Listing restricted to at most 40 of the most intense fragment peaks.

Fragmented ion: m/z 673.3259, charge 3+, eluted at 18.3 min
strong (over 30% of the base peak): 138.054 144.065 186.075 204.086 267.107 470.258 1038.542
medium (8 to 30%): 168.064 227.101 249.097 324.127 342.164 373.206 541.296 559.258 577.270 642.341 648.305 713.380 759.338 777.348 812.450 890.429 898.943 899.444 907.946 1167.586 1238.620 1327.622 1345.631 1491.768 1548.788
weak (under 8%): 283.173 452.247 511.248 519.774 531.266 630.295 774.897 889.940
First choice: EHGPGVAEPEVAT(O-HexNAc1)APPEK
Match probability: 90%
Calculated mass: 2016.9640 Da
Mass error: -4.0 ppm
Explained intensity: 89%
Protein: Latent-transforming growth factor beta-binding protein 1 (LTBP1, Q14766)
Position in protein: 789-806
Precursor neutral mass: 2016.956 Da
What each peak is:
- y3+, 373.206
- y4+, 470.258
- y5+, 541.296
- y6+, 642.341
- y7+, 713.380
- y8+, 812.450
- y10+, 1038.542
- y10++, 519.774
- y11+, 1167.586
- y12+, 1238.620
- y15+, 1491.768
- y16+, 1548.788
- y16++, 774.897
- b2+, 267.107
- b3+, 324.127
- b6+, 577.270
- b7+, 648.305
- b8+, 777.348
- b14+, 1345.631
- y4-H2O+, 452.247
- b2-H2O+, 249.097
- b6-H2O+, 559.258
- b7-H2O+, 630.295
- b8-H2O+, 759.338
- b14-H2O+, 1327.622
- HexNAc fragment, 138.054
- HexNAc fragment, 144.065
- HexNAc-2H2O, 168.064
- HexNAc-H2O, 186.075
- HexNAc, 204.086
- Y0++, 907.946
- internal EP, 227.101

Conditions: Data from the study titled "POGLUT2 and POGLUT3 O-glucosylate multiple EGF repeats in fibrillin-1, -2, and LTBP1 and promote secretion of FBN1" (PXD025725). Sample origin: Homo sapiens. Peptides were generated by digestion with trypsin. Acquired on Q Exactive with HCD.